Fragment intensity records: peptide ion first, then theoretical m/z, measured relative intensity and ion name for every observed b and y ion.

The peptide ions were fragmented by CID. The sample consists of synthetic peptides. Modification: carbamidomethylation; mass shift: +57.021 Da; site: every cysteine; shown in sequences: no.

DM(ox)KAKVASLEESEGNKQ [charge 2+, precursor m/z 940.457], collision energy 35
[275.171,10] "y2" | [391.165,10] "b3"
[446.236,70] "y4" | [462.202,60] "b4"
[575.278,20] "y5" | [590.297,40] "b5"
[653.321,10] "b12^2" | [662.310,120] "y6"
[689.365,70] "b6" | [745.378,40] "y14^2"
[746.353,30] "b14^2" | [760.402,90] "b7"
[791.353,150] "y7" | [803.375,80] "b15^2"
[809.426,190] "y15^2" | [847.434,40] "b8"
[867.422,529] "b16^2" | [882.943,999] "y16^2"
[920.396,120] "y8" | [960.518,60] "b9"
[1033.480,80] "y9" | [1089.561,90] "b10"
[1120.512,200] "y10" | [1191.549,300] "y11"
[1218.604,90] "b11" | [1290.617,190] "y12"
[1305.635,30] "b12" | [1418.712,120] "y13"
[1434.678,80] "b13" | [1489.749,90] "y14"
[1491.700,30] "b14" | [1605.742,40] "b15"

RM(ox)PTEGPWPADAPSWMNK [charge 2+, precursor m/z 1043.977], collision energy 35
[392.196,50] "y3" | [578.276,50] "y4"
[631.287,150] "b5" | [762.360,300] "y6"
[785.361,50] "b7" | [833.397,999] "y7"
[848.383,50] "b15^2" | [892.409,100] "y16^2"
[913.903,150] "b16^2" | [948.424,150] "y8"
[965.927,50] "y17^2" | [970.925,250] "b17^2"
[971.440,250] "b8" | [1019.461,100] "y9"
[1116.514,250] "y10" | [1254.557,699] "b11"
[1325.594,250] "b12" | [1456.668,300] "y13"

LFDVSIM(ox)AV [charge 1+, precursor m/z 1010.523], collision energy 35
[336.159,120] "y3" | [376.187,100] "b3"
[449.243,140] "y4" | [475.255,50] "b4"
[536.275,220] "y5" | [562.287,120] "b5"
[635.343,100] "y6" | [675.371,430] "b6"
[750.370,80] "y7" | [822.407,490] "b7"
[893.444,999] "b8" | [897.439,10] "y8"

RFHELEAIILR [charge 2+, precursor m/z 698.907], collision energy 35
[288.203,80] "y2" | [304.177,80] "b2"
[342.185,30] "b5^2" | [401.287,140] "y3"
[406.706,260] "b6^2" | [414.271,60] "y7^2"
[441.236,290] "b3" | [442.225,869] "b7^2"
[478.792,20] "y8^2" | [498.767,290] "b8^2"
[514.371,30] "y4" | [547.322,150] "y9^2"
[555.309,270] "b9^2" | [570.278,579] "b4"
[585.408,809] "y5" | [611.851,200] "b10^2"
[620.856,210] "y10^2" | [683.362,340] "b5"
[714.451,60] "y6" | [812.405,629] "b6"
[827.535,999] "y7" | [883.442,280] "b7"
[956.578,500] "y8" | [996.526,340] "b8"
[1093.636,320] "y9" | [1109.610,350] "b9"
[1222.694,490] "b10" | [1240.705,450] "y10"